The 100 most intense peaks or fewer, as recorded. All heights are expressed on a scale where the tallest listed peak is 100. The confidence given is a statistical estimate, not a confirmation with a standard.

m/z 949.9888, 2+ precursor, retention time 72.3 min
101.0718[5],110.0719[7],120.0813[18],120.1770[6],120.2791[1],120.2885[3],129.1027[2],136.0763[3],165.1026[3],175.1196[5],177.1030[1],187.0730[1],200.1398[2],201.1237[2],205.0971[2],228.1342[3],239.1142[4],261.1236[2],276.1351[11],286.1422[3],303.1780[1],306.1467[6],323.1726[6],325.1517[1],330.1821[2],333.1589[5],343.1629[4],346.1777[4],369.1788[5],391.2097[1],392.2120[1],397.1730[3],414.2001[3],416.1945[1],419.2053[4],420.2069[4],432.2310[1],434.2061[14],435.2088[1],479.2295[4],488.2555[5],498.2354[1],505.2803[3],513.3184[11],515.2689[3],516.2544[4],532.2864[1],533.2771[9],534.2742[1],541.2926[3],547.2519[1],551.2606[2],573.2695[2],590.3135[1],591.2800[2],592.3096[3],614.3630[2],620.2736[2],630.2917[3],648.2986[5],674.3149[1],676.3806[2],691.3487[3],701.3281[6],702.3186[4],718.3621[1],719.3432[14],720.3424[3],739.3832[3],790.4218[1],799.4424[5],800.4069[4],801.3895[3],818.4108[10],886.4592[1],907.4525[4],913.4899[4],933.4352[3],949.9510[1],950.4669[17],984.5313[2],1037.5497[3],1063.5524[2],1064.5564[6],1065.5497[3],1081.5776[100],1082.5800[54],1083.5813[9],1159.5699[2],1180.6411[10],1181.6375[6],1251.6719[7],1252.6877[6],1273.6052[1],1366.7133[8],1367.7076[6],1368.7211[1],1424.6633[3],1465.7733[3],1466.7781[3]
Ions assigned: [(1081.5776, "y10"), (1082.5800, "y10 isotope"), (120.0813, "F immonium"), (719.3432, "b7"), (434.2061, "b4"), (276.1351, "internal FQ"), (513.3184, "y4"), (1180.6411, "y11"), (818.4108, "b8"), (1083.5813, "y10 2nd isotope"), (533.2771, "b5"), (1366.7133, "y13"), (1251.6719, "y12"), (1367.7076, "y13 isotope"), (701.3281, "b7-H2O"), (1181.6375, "y11 isotope"), (306.1467, "b3"), (1064.5564, "y10-NH3"), (175.1196, "y1"), (101.0718, "Q immonium"), (799.4424, "y7"), (333.1589, "internal GFQ"), (648.2986, "b6"), (913.4899, "y8"), (800.4069, "b8-H2O"), (343.1629, "internal QVD"), (702.3186, "b7-NH3"), (516.2544, "b5-NH3"), (720.3424, "b7 isotope"), (505.2803, "a5"), (1465.7733, "y14"), (414.2001, "internal QVDA"), (691.3487, "a7"), (801.3895, "b8-NH3"), (1466.7781, "y14 isotope"), (630.2917, "b6-H2O"), (228.1342, "internal QV"), (515.2689, "b5-H2O"), (286.1422, "internal VDA"), (541.2926, "y10++"), (200.1398, "internal QV-CO"), (614.3630, "y5"), (1063.5524, "y10-H2O"), (984.5313, "y9"), (205.0971, "internal GF"), (303.1780, "y2"), (177.1030, "internal GF-CO"), (435.2088, "b4 isotope"), (1368.7211, "y13 2nd isotope"), (416.1945, "b4-H2O"), (532.2864, "y10-H2O++"), (187.0730, "internal DA")]
Assignment: TGFQVDAVPANGQTPIQR (prob. 0.99)
Modified residues: none
Elemental formula: C82H131N25O27
Calculated monoisotopic mass: 1897.9646 Da
Cleavages seen: 13 of 17
Peptide ends: one end was not made by the enzyme
Order not shown by the fragments: T1-F3, G12-Q13, P15-I16

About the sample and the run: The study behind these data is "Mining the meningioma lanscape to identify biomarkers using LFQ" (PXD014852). Source species: Homo sapiens. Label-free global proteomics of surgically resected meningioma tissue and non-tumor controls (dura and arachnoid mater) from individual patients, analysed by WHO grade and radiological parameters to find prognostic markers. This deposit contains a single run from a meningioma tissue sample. Sample conditions: material: brain tumor tissue; clinical group: meningioma. Protease for the digest: trypsin. Instrument used: Q Exactive. Fragmentation used: HCD.